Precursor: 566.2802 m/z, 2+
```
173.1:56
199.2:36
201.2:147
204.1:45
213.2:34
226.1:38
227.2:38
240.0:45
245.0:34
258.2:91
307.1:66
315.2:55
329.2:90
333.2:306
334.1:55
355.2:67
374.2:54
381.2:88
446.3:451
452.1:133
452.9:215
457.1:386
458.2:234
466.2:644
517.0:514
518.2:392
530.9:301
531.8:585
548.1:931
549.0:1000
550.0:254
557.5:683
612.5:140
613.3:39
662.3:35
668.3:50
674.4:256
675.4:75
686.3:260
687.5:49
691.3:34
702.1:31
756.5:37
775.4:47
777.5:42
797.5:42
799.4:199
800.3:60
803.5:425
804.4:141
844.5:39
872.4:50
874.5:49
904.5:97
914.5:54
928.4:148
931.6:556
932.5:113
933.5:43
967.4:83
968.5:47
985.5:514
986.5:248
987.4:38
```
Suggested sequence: AEQEDIIE[Carbamidomethyl]K
P(correct): 0.75
Alternatives: other 0.25
Measured neutral mass: 1130.546 Da
Peak identities:
precursor-H2O^2+	557.5
y7^2+	466.2
y7	931.6
b8	985.5
y3	446.3
y6	803.5
y2	333.2
y8^2+	530.9
b6	686.3
y5	674.4
b8 13C	986.5
b7	799.4
b2	201.2
y6 13C	804.4
y7 13C	932.5
b3	329.2
y5 13C	675.4
b7 13C	800.3
a2	173.1
y2-H2O	315.2
y7-NH3	914.5
b6-H2O	668.3
b6 13C	687.5

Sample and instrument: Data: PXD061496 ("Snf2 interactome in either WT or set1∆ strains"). The sample was prepared from Saccharomyces cerevisiae. The proteins had been digested by trypsin. Mass spectrometer: Orbitrap Fusion. Low-resolution MS/MS; allow 0.5 m/z on fragment masses.